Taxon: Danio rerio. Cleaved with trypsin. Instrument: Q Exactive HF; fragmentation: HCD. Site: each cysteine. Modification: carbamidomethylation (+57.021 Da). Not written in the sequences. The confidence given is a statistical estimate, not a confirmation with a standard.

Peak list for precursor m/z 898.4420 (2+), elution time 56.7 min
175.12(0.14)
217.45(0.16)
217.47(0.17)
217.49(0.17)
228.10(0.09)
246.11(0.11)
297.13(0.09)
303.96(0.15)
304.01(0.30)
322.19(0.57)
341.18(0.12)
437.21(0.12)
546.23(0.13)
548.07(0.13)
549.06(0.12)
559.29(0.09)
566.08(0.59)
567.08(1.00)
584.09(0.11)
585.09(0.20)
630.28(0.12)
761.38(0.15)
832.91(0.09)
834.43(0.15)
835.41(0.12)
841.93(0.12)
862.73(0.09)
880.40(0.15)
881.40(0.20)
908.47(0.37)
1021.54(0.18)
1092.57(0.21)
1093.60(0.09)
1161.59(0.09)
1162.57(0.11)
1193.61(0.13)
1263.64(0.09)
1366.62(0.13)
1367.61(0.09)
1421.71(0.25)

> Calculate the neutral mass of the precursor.
1794.869 Da, i.e. (m/z − 1.00728) × 2.

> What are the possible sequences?
#1 NPYGNGTAIFTTNGAAAR 0.99

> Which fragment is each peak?
- 175.12: y(1)
- 546.23: b(5)
- 559.29: y(6)
- 761.38: y(8)
- 832.91: y(17)-NH3^2
- 908.47: y(9)
- 1021.54: y(10)
- 1092.57: y(11)
- 1193.61: y(12)
- 1421.71: y(15)

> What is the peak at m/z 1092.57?
Ion y(11) is the peak at m/z 1092.57: the last 11 residues (AIFTTNGAAAR), charge 1+.

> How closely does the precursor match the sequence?
The error is +2.5 ppm relative to the theoretical m/z of 898.4397.

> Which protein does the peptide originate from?
Methylmalonate-semialdehyde/malonate-semialdehyde dehydrogenase [acylating], mitochondrial (aldh6a1, Q6DHT4), residues 431 to 448.

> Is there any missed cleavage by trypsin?
Missed cleavages: none.